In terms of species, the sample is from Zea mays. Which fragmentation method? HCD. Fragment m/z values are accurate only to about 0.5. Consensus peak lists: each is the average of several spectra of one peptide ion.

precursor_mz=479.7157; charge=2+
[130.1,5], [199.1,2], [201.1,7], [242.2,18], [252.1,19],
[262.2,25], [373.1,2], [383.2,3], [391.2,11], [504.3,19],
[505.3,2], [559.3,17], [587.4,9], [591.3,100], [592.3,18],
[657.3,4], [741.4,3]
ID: S(ph)SLSLESR - low; else SS(ph)LSLESR - low
Marked peaks under the best match: 262.2 [y2]; 373.1 [y3-H2O]; 391.2 [y3]; 504.3 [y4]; 505.3 [y4 isotope]; 591.3 [y5]; 592.3 [y5 isotope]